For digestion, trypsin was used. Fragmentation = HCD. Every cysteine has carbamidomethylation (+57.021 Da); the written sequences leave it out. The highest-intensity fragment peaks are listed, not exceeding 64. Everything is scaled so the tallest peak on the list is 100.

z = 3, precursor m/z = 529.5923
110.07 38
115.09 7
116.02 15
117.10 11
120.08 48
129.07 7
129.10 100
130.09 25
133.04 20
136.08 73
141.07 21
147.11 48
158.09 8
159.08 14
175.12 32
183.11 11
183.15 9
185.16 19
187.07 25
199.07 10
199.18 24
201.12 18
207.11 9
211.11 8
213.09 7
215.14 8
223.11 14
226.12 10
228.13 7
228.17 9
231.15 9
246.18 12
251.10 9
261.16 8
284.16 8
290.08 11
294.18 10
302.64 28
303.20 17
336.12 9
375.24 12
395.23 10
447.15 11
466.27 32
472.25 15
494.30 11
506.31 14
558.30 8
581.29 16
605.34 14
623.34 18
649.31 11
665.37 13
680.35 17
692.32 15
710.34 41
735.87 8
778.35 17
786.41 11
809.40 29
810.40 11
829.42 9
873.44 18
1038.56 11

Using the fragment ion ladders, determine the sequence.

Since the precursor at m/z 529.5923 has charge 3+, its neutral mass is 1585.755 Da.

We read the y series from the C-terminus, starting from water plus a proton (19.018):
y1 147.11: +128.09 = K
y2 246.18: +99.07 = V
y3 303.20: +57.02 = G
y4 466.27: +163.07 = Y
y5 581.29: +115.02 = D
y6 710.34: +129.05 = E
y7 809.40: +99.06 = V
From the last y ion to the intact peptide (MH+): 777.36 = a gap of unknown composition

We read the b series from the N-terminus, starting from a proton (1.007):
b2 228.17: +227.16 = a mass that would fit K + V
b3 375.24: +147.07 = F
b5 649.31: +274.07 = a mass that would fit C(+57.02) + N
b6 778.35: +129.04 = E

The steps fix [227.16]F[274.07]EVEDYGVK, where a mass stands for residues that they leave open.

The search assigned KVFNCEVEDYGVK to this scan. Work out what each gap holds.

227.16 = KV (calculated 227.163)
274.07 = NC[+57.0215] (calculated 274.074)
The whole peptide comes to 1585.745 Da, against 1585.755 measured.

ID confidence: fairly high
Matched peaks:
120.08	imm(F)
129.10	y1-H2O
130.09	y1-NH3
133.04	imm(C(cam))
136.08	imm(Y)
147.11	y1
228.17	b2
246.18	y2
303.20	y3
336.12	int. DYG
375.24	b3
466.27	y4
472.25	b4-NH3
581.29	y5
649.31	b5
692.32	y6-H2O
710.34	y6
778.35	b6
809.40	y7
Likely also present: ADSYEVTFK/2 at m/z 530.25, with b2 187.07, y2 294.18, y3 395.23, y4 494.30, y5 623.34, y6 786.41, y7 873.44